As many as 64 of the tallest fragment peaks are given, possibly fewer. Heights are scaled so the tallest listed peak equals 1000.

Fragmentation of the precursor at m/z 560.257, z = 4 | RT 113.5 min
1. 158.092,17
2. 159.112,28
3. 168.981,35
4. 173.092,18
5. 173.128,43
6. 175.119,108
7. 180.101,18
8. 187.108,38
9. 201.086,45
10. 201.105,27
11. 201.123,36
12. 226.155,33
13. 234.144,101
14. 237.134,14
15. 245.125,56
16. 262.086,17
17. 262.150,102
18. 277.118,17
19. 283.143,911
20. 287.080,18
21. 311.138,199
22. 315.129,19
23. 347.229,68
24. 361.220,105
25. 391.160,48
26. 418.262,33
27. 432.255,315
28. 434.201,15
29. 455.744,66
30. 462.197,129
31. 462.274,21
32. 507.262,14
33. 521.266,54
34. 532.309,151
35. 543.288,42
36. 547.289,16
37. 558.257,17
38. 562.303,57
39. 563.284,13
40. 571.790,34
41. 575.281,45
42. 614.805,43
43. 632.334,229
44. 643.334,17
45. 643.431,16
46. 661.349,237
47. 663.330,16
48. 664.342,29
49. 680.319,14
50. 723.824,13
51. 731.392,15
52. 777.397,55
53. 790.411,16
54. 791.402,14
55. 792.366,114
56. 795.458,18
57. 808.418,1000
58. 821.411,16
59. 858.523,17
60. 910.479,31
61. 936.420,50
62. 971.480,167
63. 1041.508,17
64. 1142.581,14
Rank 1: PKHVFSVDMTC[+57.0215]GSC[+57.0215]AEAVSR
How sure: very high
Theoretical neutral mass: 2237.0027 Da
Share of listed intensity explained: 28%
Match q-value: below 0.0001
Organism: Macaca mulatta
Annotation:
1. 158.092,17 y1-NH3
2. 159.112,28 ?
3. 168.981,35 ?
4. 173.092,18 ?
5. 173.128,43 ?
6. 175.119,108 y1
7. 180.101,18 ?
8. 187.108,38 ?
9. 201.086,45 ?
10. 201.105,27 ?
11. 201.123,36 ?
12. 226.155,33 b2
13. 234.144,101 ?
14. 237.134,14 ?
15. 245.125,56 y2-NH3
16. 262.086,17 ?
17. 262.150,102 y2
18. 277.118,17 ?
19. 283.143,911 ?
20. 287.080,18 ?
21. 311.138,199 ?
22. 315.129,19 ?
23. 347.229,68 ?
24. 361.220,105 y3
25. 391.160,48 ?
26. 418.262,33 ?
27. 432.255,315 y4
28. 434.201,15 ?
29. 455.744,66 b8++
30. 462.197,129 ?
31. 462.274,21 b4
32. 507.262,14 ?
33. 521.266,54 b9++
34. 532.309,151 ?
35. 543.288,42 y5-H2O
36. 547.289,16 ?
37. 558.257,17 ?
38. 562.303,57 ?
39. 563.284,13 b10-NH3++
40. 571.790,34 b10++
41. 575.281,45 ?
42. 614.805,43 ?
43. 632.334,229 y6
44. 643.334,17 ?
45. 643.431,16 ?
46. 661.349,237 ?
47. 663.330,16 ?
48. 664.342,29 ?
49. 680.319,14 b12++
50. 723.824,13 b13++
51. 731.392,15 ?
52. 777.397,55 ?
53. 790.411,16 ?
54. 791.402,14 ?
55. 792.366,114 y7
56. 795.458,18 b7
57. 808.418,1000 ?
58. 821.411,16 ?
59. 858.523,17 ?
60. 910.479,31 b8
61. 936.420,50 y9
62. 971.480,167 ?
63. 1041.508,17 b9
64. 1142.581,14 b10
Further peaks fit a co-eluting peptide: FYFENALSK/2 at m/z 559.78, with 234.144: y2, 311.138: b2, 347.229: y3, 532.309: y5, 661.349: y6, 808.418: y7, 971.480: y8

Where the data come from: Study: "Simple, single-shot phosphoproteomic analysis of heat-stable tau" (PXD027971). Species in the dataset: Macaca mulatta and Rattus norvegicus. Sample details: material: dorsolateral prefrontal cortex; time: 25.3 years of age; age group: aged; extract: heat-stable fraction, total lysate (unenriched). Enzymatic digestion was performed using trypsin. Analysis was carried out on Q Exactive.